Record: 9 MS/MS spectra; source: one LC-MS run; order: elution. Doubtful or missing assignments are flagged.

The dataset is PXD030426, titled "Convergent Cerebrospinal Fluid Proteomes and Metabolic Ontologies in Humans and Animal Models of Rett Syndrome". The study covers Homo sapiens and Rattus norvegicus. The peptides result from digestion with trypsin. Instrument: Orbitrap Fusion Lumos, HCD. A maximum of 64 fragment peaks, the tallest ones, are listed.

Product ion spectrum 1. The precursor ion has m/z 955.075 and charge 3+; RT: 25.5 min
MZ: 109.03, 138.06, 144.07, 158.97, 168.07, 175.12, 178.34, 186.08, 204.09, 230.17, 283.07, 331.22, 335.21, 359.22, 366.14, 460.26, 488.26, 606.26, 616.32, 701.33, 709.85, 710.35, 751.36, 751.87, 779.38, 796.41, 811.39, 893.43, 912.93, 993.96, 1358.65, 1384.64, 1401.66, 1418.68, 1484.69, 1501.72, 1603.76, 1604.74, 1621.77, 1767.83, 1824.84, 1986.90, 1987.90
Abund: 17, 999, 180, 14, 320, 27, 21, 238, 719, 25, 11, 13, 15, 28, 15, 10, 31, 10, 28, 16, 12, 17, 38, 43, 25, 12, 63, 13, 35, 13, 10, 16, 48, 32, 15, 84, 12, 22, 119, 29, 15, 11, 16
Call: (+229.16)-EEQYN(+1444.53)STYR - 0.90
Share of listed intensity explained: 88%
Matched peaks:
ion	m/z
HexNAc fragment	138.06
HexNAc fragment	144.07
HexNAc-2H2O	168.07
y1	175.12
HexNAc-H2O	186.08
HexNAc	204.09
whole tag	230.17
a1	331.22
b1	359.22
HexHexNAc	366.14
a2	460.26
b2	488.26
b3	616.32
Y0²⁺	709.85
Y0²⁺ M+1	710.35
b4	779.38
Y1²⁺	811.39
b5	893.43
Y2²⁺	912.93
Y3²⁺	993.96
Y0	1418.68
Y1	1621.77
Y1+Fuc	1767.83
Y2	1824.84
Y3	1986.90
Y3 M+1	1987.90

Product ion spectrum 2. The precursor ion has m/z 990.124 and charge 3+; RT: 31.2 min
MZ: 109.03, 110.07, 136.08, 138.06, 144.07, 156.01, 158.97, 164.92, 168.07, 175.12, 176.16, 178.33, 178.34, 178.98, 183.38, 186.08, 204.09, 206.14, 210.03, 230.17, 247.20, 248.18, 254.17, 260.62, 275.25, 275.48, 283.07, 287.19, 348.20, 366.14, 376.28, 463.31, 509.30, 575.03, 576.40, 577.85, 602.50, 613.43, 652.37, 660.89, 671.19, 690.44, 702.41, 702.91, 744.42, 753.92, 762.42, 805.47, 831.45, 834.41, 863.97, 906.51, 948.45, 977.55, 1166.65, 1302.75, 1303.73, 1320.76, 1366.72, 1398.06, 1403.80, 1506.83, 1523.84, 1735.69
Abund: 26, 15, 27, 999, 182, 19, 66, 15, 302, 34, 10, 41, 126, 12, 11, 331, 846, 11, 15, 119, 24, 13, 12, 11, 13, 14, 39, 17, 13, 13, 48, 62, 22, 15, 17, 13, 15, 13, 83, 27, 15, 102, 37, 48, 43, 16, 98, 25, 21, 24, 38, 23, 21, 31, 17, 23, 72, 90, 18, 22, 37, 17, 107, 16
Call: (+229.16)-NATDNISK(+229.16) carrying about 1648 Da of N-glycan of unsettled composition - 0.90
Matched peaks:
ion	m/z
HexNAc fragment	138.06
HexNAc fragment	144.07
HexNAc-2H2O	168.07
HexNAc-H2O	186.08
HexNAc	204.09
whole tag	230.17
HexHexNAc	366.14
y1	376.28
y2	463.31
y3	576.40
Y0²⁺	660.89
y4	690.44
Y1²⁺	762.42
y5	805.47
Y2²⁺	863.97
y6	906.51
y7	977.55
Y0	1320.76
Y1	1523.84

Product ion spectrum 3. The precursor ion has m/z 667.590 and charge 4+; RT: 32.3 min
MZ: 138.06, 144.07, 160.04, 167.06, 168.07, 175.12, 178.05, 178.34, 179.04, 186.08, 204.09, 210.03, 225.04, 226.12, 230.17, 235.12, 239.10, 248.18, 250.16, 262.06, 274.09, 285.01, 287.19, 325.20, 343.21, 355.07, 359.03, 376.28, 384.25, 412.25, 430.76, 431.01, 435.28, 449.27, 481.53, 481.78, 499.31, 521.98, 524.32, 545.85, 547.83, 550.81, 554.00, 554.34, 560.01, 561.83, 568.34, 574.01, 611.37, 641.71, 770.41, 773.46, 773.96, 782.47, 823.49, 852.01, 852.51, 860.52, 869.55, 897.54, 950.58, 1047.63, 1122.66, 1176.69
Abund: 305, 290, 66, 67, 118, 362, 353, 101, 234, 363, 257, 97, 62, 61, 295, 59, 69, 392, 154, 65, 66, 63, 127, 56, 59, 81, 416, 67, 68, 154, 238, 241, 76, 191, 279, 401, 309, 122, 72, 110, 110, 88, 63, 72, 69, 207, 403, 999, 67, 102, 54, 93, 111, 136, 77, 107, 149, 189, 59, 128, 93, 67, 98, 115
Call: no reliable match

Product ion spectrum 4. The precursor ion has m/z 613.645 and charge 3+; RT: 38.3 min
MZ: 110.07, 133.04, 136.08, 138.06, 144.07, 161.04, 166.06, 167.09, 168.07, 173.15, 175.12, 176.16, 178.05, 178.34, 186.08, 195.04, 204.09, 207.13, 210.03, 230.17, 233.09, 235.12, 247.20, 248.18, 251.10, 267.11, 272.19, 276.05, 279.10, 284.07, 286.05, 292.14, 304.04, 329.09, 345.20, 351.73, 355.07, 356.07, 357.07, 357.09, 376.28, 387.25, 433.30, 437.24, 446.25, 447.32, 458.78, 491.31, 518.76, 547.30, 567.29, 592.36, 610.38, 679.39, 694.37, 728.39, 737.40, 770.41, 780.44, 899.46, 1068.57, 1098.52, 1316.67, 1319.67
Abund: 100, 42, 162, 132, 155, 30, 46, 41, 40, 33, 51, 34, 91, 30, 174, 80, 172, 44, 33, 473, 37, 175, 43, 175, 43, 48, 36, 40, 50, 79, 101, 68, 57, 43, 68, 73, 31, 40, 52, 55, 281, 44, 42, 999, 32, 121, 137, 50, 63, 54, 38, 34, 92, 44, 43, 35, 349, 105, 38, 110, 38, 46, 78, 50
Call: (+229.16)-DTTFTSTDK(+229.16) plus O-linked sugar of composition HexNAc1Hex1 (+365.132 Da), site not determined - 0.90
Matched peaks:
ion	m/z
HexNAc fragment	138.06
HexNAc fragment	144.07
HexNAc-2H2O	168.07
HexNAc-H2O	186.08
HexNAc	204.09
whole tag	230.17
b1	345.20
y1	376.28
b2	446.25
y2	491.31
b3	547.30
y3	592.36
y4	679.39
b4	694.37
Y0²⁺	737.40
y5	780.44
b8	1098.52

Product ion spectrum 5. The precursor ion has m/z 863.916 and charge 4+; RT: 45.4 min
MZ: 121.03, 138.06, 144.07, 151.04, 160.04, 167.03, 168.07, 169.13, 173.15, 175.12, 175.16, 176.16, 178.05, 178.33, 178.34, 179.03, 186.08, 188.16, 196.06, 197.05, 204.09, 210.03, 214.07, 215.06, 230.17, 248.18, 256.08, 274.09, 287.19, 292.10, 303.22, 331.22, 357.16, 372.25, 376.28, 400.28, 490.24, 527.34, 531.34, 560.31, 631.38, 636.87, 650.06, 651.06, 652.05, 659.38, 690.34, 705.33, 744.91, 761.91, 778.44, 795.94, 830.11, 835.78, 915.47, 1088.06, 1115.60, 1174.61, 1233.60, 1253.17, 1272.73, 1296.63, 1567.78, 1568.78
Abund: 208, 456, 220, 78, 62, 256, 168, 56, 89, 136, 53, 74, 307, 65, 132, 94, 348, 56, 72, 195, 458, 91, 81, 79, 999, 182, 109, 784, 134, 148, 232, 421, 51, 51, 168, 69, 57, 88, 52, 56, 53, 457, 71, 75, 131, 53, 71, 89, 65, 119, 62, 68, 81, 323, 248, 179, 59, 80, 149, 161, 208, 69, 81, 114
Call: (+229.16)-TPVC(+57.02)SGSVTDK(+229.16)PLSQGNSGR + O-linked sugar of composition HexNAc1Hex1NeuAc2 (+947.323 Da) (site open) - 0.90
Matched peaks:
ion	m/z
HexNAc fragment	138.06
HexNAc fragment	144.07
HexNAc-2H2O	168.07
y1	175.12
HexNAc-H2O	186.08
HexNAc	204.09
whole tag	230.17
NeuAc-H2O	274.09
NeuAc	292.10
a1	303.22
b1	331.22
PVC(+57.02) internal	357.16
a2	400.28
y5	490.24
b3	527.34
y10²⁺	636.87
y7	705.33
y12²⁺	744.91
b11²⁺	795.94
Y0³⁺	835.78
y9	915.47
y19²⁺	1088.06
b10	1233.60
Y0²⁺	1253.17
y10	1272.73

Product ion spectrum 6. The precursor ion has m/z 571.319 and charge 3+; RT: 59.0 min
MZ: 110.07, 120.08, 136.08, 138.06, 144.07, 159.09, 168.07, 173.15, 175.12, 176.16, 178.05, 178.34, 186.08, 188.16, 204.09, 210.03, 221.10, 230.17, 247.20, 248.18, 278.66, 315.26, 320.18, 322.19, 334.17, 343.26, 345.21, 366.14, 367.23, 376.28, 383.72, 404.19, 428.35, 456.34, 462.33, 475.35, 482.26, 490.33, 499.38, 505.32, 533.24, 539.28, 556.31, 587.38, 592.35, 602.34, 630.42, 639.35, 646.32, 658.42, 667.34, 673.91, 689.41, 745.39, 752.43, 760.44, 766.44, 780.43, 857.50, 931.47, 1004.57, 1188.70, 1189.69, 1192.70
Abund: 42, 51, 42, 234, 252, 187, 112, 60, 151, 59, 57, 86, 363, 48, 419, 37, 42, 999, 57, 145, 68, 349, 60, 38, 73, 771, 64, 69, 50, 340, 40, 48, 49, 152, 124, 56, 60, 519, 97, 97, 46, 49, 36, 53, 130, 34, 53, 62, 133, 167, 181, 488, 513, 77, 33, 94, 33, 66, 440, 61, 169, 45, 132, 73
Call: (+229.16)-LFPAPS(+365.13)EK(+229.16) - 0.90
Share of listed intensity explained: 71%
Matched peaks:
ion	m/z
imm(F)	120.08
HexNAc fragment	138.06
HexNAc fragment	144.07
HexNAc-2H2O	168.07
HexNAc-H2O	186.08
HexNAc	204.09
whole tag	230.17
a1	315.26
b1	343.26
y4²⁺	345.21
HexHexNAc	366.14
y1	376.28
a2	462.33
b2	490.33
y2	505.32
b3	587.38
y3	592.35
a4	630.42
b4	658.42
Y0²⁺	673.91
y4	689.41
y5	760.44
y6	857.50
y7	1004.57

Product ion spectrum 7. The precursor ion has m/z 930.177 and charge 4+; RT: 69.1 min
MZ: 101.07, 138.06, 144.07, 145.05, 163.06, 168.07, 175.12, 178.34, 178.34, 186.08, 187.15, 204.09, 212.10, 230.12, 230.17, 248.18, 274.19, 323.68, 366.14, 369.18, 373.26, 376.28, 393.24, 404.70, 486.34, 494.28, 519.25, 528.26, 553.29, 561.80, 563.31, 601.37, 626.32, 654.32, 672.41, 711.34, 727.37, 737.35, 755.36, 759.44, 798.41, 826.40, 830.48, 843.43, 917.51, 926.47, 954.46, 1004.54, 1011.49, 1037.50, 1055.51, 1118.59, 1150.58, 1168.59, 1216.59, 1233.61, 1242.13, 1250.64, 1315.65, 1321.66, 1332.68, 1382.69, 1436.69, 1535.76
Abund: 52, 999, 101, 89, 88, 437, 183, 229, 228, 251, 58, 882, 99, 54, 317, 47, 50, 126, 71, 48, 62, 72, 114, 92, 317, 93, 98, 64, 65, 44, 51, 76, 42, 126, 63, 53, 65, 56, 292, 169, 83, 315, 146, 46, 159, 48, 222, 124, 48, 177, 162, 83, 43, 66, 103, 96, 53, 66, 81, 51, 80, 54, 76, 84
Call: not identified

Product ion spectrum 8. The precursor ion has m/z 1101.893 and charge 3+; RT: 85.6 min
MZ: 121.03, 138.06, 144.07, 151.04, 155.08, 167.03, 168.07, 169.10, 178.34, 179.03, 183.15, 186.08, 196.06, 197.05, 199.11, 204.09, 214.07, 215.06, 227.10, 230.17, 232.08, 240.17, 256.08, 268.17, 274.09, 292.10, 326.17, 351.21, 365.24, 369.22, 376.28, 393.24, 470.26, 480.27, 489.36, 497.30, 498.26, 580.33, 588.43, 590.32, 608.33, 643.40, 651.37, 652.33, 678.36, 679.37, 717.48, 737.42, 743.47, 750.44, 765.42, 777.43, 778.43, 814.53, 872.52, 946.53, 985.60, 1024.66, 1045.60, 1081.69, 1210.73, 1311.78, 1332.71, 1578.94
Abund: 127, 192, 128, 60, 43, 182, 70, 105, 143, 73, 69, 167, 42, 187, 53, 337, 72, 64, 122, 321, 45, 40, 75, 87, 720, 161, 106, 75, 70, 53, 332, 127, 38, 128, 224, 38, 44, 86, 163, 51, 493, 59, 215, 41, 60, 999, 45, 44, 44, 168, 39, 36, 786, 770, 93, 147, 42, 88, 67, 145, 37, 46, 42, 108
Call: not identified

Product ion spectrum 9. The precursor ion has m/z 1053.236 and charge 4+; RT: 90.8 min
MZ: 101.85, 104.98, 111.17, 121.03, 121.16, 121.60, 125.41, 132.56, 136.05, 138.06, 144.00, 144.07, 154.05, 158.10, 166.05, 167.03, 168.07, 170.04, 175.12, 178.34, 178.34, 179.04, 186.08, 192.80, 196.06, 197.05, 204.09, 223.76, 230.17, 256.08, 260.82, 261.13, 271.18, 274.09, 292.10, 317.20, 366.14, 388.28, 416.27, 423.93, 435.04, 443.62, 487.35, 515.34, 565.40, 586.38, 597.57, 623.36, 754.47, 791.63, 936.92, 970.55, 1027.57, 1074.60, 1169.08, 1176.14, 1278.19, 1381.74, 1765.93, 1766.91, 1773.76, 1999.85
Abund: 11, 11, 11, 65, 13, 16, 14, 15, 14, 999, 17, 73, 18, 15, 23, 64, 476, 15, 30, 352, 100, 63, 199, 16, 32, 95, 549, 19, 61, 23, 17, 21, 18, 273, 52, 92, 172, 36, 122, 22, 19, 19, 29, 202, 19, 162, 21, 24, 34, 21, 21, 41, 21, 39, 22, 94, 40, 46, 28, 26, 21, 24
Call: (+229.16)-SVVAPATDGGLNLTSTFLR, glycosylated (about 2061 Da of glycan, composition uncertain), taking the precursor as the M+1 isotope peak - 0.90
Matched peaks:
ion	m/z
HexNAc fragment	138.06
HexNAc fragment	144.07
HexNAc-2H2O	168.07
y1	175.12
HexNAc-H2O	186.08
HexNAc	204.09
whole tag	230.17
y2-NH3	271.18
b1	317.20
HexHexNAc	366.14
a2	388.28
b2	416.27
a3	487.35
b3	515.34
b4	586.38
y5	623.36
b6	754.47
b8	970.55
b9	1027.57
Y0²⁺	1074.60
Y1²⁺	1176.14